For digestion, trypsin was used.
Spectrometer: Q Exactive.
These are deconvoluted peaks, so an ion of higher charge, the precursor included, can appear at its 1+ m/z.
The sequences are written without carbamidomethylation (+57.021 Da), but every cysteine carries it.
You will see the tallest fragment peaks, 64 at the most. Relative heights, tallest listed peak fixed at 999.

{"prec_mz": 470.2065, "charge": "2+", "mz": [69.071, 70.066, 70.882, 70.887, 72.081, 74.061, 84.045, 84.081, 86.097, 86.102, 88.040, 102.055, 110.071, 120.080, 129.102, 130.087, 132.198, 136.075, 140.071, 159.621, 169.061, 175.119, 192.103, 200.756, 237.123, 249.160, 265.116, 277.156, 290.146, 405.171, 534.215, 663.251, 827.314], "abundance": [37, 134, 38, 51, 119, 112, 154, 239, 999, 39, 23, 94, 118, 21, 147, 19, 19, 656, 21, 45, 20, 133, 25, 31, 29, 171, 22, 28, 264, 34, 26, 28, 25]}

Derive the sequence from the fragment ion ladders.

With a charge of 2+, the precursor at m/z 470.2065 amounts to 938.398 Da as a neutral molecule.

The y ladder begins at 19.018 (water plus a proton) and is read from the C-terminus:
y1 175.119: +156.101 = R
y2 290.146: +115.027 = D
y3 405.171: +115.025 = a gap consistent with D
y4 534.215: +129.044 = E
y5 663.251: +129.036 = E
Last y -> MH+ (whole peptide): 276.15 = possibly L/I + Y

That gives [276.15]EE[115.025]DR; these steps do not settle the rest.

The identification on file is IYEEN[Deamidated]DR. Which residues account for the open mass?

276.15: IY, 276.147 by calculation
115.025: N[Deamidated], 115.027 by calculation
Its calculated mass is 938.398 Da, and the precursor gives 938.398.

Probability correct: 99%
What each peak is:
y1+ +R 175.119
y2+ +D 290.146
y3+ +N[Deamidated] 405.171
y4+ +E 534.215
y5+ +E 663.251
b2+ +IY 277.156
a2+ 249.160
imm. E-H2O 84.045
imm. L/I 86.097
imm. D 88.040
imm. E 102.055
imm. Y 136.075